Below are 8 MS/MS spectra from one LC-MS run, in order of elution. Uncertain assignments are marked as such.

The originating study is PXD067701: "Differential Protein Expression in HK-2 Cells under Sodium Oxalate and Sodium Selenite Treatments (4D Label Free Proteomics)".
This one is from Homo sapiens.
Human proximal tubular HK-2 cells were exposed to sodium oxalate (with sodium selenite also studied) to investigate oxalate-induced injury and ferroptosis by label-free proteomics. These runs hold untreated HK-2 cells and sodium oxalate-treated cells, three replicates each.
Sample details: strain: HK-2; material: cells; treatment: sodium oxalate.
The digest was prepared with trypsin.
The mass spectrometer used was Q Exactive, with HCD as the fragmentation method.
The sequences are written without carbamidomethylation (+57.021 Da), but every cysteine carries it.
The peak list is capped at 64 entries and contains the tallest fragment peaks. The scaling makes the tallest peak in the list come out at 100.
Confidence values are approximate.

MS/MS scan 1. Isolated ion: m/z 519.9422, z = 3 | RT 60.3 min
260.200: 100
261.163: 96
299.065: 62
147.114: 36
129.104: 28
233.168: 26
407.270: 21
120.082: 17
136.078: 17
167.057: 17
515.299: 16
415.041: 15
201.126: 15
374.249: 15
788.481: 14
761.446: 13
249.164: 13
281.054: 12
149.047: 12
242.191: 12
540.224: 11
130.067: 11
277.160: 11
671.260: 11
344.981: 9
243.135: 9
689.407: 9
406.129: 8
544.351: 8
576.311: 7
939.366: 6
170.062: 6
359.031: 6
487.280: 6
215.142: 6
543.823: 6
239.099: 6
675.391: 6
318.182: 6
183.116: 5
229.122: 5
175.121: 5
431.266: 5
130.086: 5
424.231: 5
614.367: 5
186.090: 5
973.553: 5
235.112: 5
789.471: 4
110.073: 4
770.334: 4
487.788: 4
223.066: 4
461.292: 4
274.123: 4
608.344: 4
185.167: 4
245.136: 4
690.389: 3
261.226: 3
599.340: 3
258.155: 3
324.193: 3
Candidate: HSNSNMVIMLIGNK (0.90)
Monoisotopic mass: 1556.7803 Da | Precursor neutral mass: 1556.805 Da | Specificity: one end was not made by the enzyme
Annotation:
260.200: 100 "?"
261.163: 96 "y2"
299.065: 62 "?"
147.114: 36 "y1"
129.104: 28 "y1-18"
233.168: 26 "?"
407.270: 21 "?"
120.082: 17 "?"
136.078: 17 "?"
167.057: 17 "?"
515.299: 16 "?"
415.041: 15 "?"
201.126: 15 "?"
374.249: 15 "?"
788.481: 14 "y7"
761.446: 13 "?"
249.164: 13 "?"
281.054: 12 "?"
149.047: 12 "?"
242.191: 12 "?"
540.224: 11 "b5"
130.067: 11 "?"
277.160: 11 "?"
671.260: 11 "b6"
344.981: 9 "?"
243.135: 9 "?"
689.407: 9 "?"
406.129: 8 "?"
544.351: 8 "y5"
576.311: 7 "?"
939.366: 6 "?"
170.062: 6 "?"
359.031: 6 "?"
487.280: 6 "?"
215.142: 6 "?"
543.823: 6 "?"
239.099: 6 "?"
675.391: 6 "y6"
318.182: 6 "y3"
183.116: 5 "?"
229.122: 5 "?"
175.121: 5 "?"
431.266: 5 "y4"
130.086: 5 "y1-17"
424.231: 5 "?"
614.367: 5 "?"
186.090: 5 "?"
973.553: 5 "?"
235.112: 5 "?"
789.471: 4 "?"
110.073: 4 "immonium H"
770.334: 4 "b7"
487.788: 4 "?"
223.066: 4 "?"
461.292: 4 "?"
274.123: 4 "?"
608.344: 4 "?"
185.167: 4 "?"
245.136: 4 "?"
690.389: 3 "?"
261.226: 3 "?"
599.340: 3 "?"
258.155: 3 "?"
324.193: 3 "?"

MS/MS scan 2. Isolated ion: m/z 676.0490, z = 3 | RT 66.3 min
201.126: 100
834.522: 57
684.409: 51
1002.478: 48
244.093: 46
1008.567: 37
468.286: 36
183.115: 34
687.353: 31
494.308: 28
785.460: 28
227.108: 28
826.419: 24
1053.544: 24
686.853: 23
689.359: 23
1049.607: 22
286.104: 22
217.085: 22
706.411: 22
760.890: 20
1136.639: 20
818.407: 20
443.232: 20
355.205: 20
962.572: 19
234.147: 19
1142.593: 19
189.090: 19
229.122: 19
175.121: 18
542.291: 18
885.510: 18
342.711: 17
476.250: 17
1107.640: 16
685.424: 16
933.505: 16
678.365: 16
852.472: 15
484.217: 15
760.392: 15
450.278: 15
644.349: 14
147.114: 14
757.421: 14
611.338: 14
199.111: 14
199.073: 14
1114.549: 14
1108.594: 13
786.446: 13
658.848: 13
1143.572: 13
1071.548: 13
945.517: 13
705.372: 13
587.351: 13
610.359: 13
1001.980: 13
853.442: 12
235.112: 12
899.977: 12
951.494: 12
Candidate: LPGYVGGIQEGAVTPAGVVNK (0.75) / another sequence or form (0.25)
Precursor neutral mass: 2025.125 Da
Annotation:
201.126: 100 "?"
834.522: 57 "?"
684.409: 51 "y7"
1002.478: 48 "?"
244.093: 46 "?"
1008.567: 37 "?"
468.286: 36 "?"
183.115: 34 "?"
687.353: 31 "?"
494.308: 28 "?"
785.460: 28 "y8"
227.108: 28 "?"
826.419: 24 "?"
1053.544: 24 "b11-18"
686.853: 23 "?"
689.359: 23 "?"
1049.607: 22 "?"
286.104: 22 "?"
217.085: 22 "?"
706.411: 22 "?"
760.890: 20 "?"
1136.639: 20 "?"
818.407: 20 "?"
443.232: 20 "?"
355.205: 20 "?"
962.572: 19 "?"
234.147: 19 "?"
1142.593: 19 "b12"
189.090: 19 "?"
229.122: 19 "?"
175.121: 18 "?"
542.291: 18 "?"
885.510: 18 "?"
342.711: 17 "y7(2+)"
476.250: 17 "?"
1107.640: 16 "?"
685.424: 16 "?"
933.505: 16 "?"
678.365: 16 "?"
852.472: 15 "?"
484.217: 15 "?"
760.392: 15 "?"
450.278: 15 "?"
644.349: 14 "b7"
147.114: 14 "y1"
757.421: 14 "b8"
611.338: 14 "?"
199.111: 14 "?"
199.073: 14 "?"
1114.549: 14 "?"
1108.594: 13 "?"
786.446: 13 "?"
658.848: 13 "?"
1143.572: 13 "?"
1071.548: 13 "b11"
945.517: 13 "?"
705.372: 13 "?"
587.351: 13 "y6"
610.359: 13 "?"
1001.980: 13 "?"
853.442: 12 "?"
235.112: 12 "?"
899.977: 12 "y19-17(2+)"
951.494: 12 "?"

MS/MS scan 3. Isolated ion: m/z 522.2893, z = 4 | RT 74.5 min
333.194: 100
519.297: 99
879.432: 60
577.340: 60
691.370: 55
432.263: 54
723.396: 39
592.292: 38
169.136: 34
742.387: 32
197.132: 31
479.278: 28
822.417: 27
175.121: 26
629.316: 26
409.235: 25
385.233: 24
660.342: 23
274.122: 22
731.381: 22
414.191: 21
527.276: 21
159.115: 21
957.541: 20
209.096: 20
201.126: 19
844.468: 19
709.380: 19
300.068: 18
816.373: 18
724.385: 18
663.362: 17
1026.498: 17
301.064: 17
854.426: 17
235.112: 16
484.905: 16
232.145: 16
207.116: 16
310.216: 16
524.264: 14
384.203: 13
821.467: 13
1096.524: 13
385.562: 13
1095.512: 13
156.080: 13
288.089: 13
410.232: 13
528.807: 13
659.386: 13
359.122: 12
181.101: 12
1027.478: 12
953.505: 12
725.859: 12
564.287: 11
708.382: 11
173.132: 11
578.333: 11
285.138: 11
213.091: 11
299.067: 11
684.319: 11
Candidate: NPMALYGSVPVLLAHNPHR (0.90)
Monoisotopic mass: 2085.0942 Da | Precursor neutral mass: 2085.128 Da | Specificity: one end was not made by the enzyme
Annotation:
333.194: 100 "?"
519.297: 99 "?"
879.432: 60 "?"
577.340: 60 "y10(2+)"
691.370: 55 "?"
432.263: 54 "?"
723.396: 39 "?"
592.292: 38 "?"
169.136: 34 "?"
742.387: 32 "?"
197.132: 31 "?"
479.278: 28 "y8(2+)"
822.417: 27 "?"
175.121: 26 "y1"
629.316: 26 "?"
409.235: 25 "y3"
385.233: 24 "y10(3+)"
660.342: 23 "y5"
274.122: 22 "?"
731.381: 22 "y6"
414.191: 21 "b4"
527.276: 21 "b5"
159.115: 21 "?"
957.541: 20 "y8"
209.096: 20 "?"
201.126: 19 "?"
844.468: 19 "y7"
709.380: 19 "?"
300.068: 18 "?"
816.373: 18 "b8-18"
724.385: 18 "?"
663.362: 17 "?"
1026.498: 17 "?"
301.064: 17 "?"
854.426: 17 "?"
235.112: 16 "?"
484.905: 16 "?"
232.145: 16 "?"
207.116: 16 "?"
310.216: 16 "?"
524.264: 14 "?"
384.203: 13 "?"
821.467: 13 "?"
1096.524: 13 "?"
385.562: 13 "?"
1095.512: 13 "?"
156.080: 13 "?"
288.089: 13 "?"
410.232: 13 "?"
528.807: 13 "y9(2+)"
659.386: 13 "?"
359.122: 12 "?"
181.101: 12 "?"
1027.478: 12 "?"
953.505: 12 "?"
725.859: 12 "?"
564.287: 11 "?"
708.382: 11 "?"
173.132: 11 "?"
578.333: 11 "?"
285.138: 11 "?"
213.091: 11 "?"
299.067: 11 "?"
684.319: 11 "?"

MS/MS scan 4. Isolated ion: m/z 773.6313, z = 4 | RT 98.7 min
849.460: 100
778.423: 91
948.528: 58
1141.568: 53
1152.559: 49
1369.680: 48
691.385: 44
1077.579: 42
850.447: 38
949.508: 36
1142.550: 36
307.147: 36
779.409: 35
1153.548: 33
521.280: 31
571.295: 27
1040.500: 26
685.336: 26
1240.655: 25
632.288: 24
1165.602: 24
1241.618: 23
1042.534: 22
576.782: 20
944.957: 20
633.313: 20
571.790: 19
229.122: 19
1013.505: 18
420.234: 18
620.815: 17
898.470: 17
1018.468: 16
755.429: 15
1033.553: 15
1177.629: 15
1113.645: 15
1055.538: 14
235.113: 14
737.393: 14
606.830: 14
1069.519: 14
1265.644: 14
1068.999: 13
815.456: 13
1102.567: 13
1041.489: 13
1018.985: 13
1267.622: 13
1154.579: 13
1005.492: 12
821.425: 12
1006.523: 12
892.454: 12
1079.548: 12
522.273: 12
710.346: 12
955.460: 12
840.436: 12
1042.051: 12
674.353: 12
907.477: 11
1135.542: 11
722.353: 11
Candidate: WSMQVPPEVSAEAGDAAVLPCTFTHPHR via the M+1 peak (0.60) / another sequence or form (0.40)
Precursor neutral mass: 3090.496 Da (M+1 peak)
Annotation:
849.460: 100 "?"
778.423: 91 "?"
948.528: 58 "?"
1141.568: 53 "b10"
1152.559: 49 "y9"
1369.680: 48 "?"
691.385: 44 "?"
1077.579: 42 "?"
850.447: 38 "?"
949.508: 36 "?"
1142.550: 36 "?"
307.147: 36 "?"
779.409: 35 "?"
1153.548: 33 "?"
521.280: 31 "?"
571.295: 27 "?"
1040.500: 26 "?"
685.336: 26 "?"
1240.655: 25 "?"
632.288: 24 "b5"
1165.602: 24 "?"
1241.618: 23 "?"
1042.534: 22 "?"
576.782: 20 "y9(2+)"
944.957: 20 "?"
633.313: 20 "y10(2+)"
571.790: 19 "?"
229.122: 19 "?"
1013.505: 18 "?"
420.234: 18 "?"
620.815: 17 "?"
898.470: 17 "?"
1018.468: 16 "?"
755.429: 15 "?"
1033.553: 15 "?"
1177.629: 15 "?"
1113.645: 15 "?"
1055.538: 14 "?"
235.113: 14 "?"
737.393: 14 "?"
606.830: 14 "?"
1069.519: 14 "?"
1265.644: 14 "y10"
1068.999: 13 "?"
815.456: 13 "?"
1102.567: 13 "?"
1041.489: 13 "?"
1018.985: 13 "y19(2+)"
1267.622: 13 "?"
1154.579: 13 "?"
1005.492: 12 "?"
821.425: 12 "?"
1006.523: 12 "?"
892.454: 12 "?"
1079.548: 12 "?"
522.273: 12 "?"
710.346: 12 "?"
955.460: 12 "b8"
840.436: 12 "?"
1042.051: 12 "?"
674.353: 12 "y11-17(2+)"
907.477: 11 "?"
1135.542: 11 "y9-17"
722.353: 11 "?"

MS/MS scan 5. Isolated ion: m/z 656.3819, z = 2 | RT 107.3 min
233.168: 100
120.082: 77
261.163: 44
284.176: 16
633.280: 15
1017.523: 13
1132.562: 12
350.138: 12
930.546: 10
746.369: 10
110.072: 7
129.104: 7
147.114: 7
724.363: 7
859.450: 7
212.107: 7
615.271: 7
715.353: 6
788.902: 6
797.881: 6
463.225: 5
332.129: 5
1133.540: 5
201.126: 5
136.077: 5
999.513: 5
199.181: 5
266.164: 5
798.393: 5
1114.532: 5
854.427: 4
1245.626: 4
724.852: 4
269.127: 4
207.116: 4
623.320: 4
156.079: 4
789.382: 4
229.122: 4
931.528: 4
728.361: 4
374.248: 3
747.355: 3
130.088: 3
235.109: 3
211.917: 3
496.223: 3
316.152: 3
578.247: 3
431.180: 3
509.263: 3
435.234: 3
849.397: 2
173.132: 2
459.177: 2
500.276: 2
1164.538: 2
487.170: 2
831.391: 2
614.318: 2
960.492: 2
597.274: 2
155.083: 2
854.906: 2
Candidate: no reliable match
Precursor neutral mass: 1310.749 Da

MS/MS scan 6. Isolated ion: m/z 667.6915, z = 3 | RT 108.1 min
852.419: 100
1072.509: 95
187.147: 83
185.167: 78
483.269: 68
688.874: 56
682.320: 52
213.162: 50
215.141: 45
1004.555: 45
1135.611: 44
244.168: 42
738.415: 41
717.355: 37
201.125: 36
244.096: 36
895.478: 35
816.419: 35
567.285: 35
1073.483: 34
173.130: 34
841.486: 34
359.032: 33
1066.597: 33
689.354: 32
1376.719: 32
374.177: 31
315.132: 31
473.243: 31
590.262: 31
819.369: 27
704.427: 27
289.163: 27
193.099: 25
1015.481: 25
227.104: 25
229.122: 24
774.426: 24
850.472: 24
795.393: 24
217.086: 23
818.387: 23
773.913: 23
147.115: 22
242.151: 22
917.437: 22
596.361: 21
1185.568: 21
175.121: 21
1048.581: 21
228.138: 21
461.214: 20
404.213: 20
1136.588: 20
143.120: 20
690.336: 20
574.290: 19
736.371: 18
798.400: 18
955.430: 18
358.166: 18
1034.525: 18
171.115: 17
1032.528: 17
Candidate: TDTLEDLFPTTK[Carbamyl]IPNPR (0.40) / another sequence or form (0.60)
Precursor neutral mass: 2000.053 Da
Annotation:
852.419: 100 "?"
1072.509: 95 "?"
187.147: 83 "?"
185.167: 78 "?"
483.269: 68 "y4"
688.874: 56 "?"
682.320: 52 "?"
213.162: 50 "?"
215.141: 45 "?"
1004.555: 45 "?"
1135.611: 44 "?"
244.168: 42 "?"
738.415: 41 "?"
717.355: 37 "?"
201.125: 36 "?"
244.096: 36 "?"
895.478: 35 "?"
816.419: 35 "?"
567.285: 35 "?"
1073.483: 34 "?"
173.130: 34 "?"
841.486: 34 "?"
359.032: 33 "?"
1066.597: 33 "y9"
689.354: 32 "?"
1376.719: 32 "?"
374.177: 31 "?"
315.132: 31 "?"
473.243: 31 "?"
590.262: 31 "?"
819.369: 27 "?"
704.427: 27 "?"
289.163: 27 "?"
193.099: 25 "?"
1015.481: 25 "?"
227.104: 25 "?"
229.122: 24 "?"
774.426: 24 "?"
850.472: 24 "?"
795.393: 24 "?"
217.086: 23 "b2"
818.387: 23 "?"
773.913: 23 "?"
147.115: 22 "?"
242.151: 22 "?"
917.437: 22 "b8-18"
596.361: 21 "y5"
1185.568: 21 "?"
175.121: 21 "y1"
1048.581: 21 "y9-18"
228.138: 21 "?"
461.214: 20 "?"
404.213: 20 "?"
1136.588: 20 "?"
143.120: 20 "?"
690.336: 20 "?"
574.290: 19 "?"
736.371: 18 "?"
798.400: 18 "?"
955.430: 18 "?"
358.166: 18 "?"
1034.525: 18 "?"
171.115: 17 "?"
1032.528: 17 "?"

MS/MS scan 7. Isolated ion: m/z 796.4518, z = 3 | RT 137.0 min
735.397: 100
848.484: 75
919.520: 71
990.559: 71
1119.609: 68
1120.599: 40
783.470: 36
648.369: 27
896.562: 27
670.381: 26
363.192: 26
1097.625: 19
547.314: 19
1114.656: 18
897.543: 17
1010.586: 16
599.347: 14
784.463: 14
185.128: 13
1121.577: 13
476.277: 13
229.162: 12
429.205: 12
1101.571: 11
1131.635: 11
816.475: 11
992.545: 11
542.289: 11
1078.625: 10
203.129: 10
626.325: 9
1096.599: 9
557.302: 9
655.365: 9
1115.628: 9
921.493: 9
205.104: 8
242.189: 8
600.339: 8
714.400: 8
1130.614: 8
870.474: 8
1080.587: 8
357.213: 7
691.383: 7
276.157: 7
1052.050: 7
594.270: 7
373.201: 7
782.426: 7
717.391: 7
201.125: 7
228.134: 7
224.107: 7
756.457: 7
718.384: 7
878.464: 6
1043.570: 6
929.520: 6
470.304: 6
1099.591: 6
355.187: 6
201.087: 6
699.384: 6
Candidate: unidentified
Precursor neutral mass: 2386.334 Da

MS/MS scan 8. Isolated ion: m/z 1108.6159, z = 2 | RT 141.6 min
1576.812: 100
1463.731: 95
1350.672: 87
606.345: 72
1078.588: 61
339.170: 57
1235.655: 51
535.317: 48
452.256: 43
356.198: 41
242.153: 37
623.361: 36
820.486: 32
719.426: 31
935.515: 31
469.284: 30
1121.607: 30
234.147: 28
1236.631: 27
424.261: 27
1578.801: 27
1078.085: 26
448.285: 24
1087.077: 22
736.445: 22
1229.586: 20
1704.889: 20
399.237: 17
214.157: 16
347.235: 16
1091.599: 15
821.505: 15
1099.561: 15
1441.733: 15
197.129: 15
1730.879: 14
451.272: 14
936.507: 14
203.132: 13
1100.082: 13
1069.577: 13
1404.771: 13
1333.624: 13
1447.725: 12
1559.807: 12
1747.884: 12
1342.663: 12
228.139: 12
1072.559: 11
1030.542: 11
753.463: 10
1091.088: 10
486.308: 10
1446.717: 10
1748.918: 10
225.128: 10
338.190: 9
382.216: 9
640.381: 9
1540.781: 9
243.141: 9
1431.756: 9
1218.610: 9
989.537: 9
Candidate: QLNLK[Carbamyl]LLDNWDTLASTLSK (0.90)
Monoisotopic mass: 2215.1848 Da | Precursor neutral mass: 2215.217 Da
Annotation:
1576.812: 100 "y14"
1463.731: 95 "y13"
1350.672: 87 "y12"
606.345: 72 "y6"
1078.588: 61 "b9-17"
339.170: 57 "b3-17"
1235.655: 51 "y11"
535.317: 48 "y5"
452.256: 43 "b4-17"
356.198: 41 "b3"
242.153: 37 "b2"
623.361: 36 "b5-17"
820.486: 32 "y8"
719.426: 31 "y7"
935.515: 31 "y9"
469.284: 30 "b4"
1121.607: 30 "y10"
234.147: 28 "y2"
1236.631: 27 "?"
424.261: 27 "?"
1578.801: 27 "?"
1078.085: 26 "?"
448.285: 24 "y4"
1087.077: 22 "?"
736.445: 22 "b6-17"
1229.586: 20 "?"
1704.889: 20 "?"
399.237: 17 "int NLK[Carbamyl]"
214.157: 16 "a2"
347.235: 16 "y3"
1091.599: 15 "?"
821.505: 15 "?"
1099.561: 15 "?"
1441.733: 15 "?"
197.129: 15 "?"
1730.879: 14 "y15-17"
451.272: 14 "b4-18"
936.507: 14 "?"
203.132: 13 "?"
1100.082: 13 "p-17(2+)"
1069.577: 13 "?"
1404.771: 13 "?"
1333.624: 13 "y12-17"
1447.725: 12 "y13-17 iso1"
1559.807: 12 "y14-17"
1747.884: 12 "?"
1342.663: 12 "?"
228.139: 12 "int LN"
1072.559: 11 "?"
1030.542: 11 "?"
753.463: 10 "b6"
1091.088: 10 "?"
486.308: 10 "?"
1446.717: 10 "y13-17"
1748.918: 10 "?"
225.128: 10 "b2-17"
338.190: 9 "b3-18"
382.216: 9 "?"
640.381: 9 "b5"
1540.781: 9 "?"
243.141: 9 "?"
1431.756: 9 "?"
1218.610: 9 "y11-17"
989.537: 9 "?"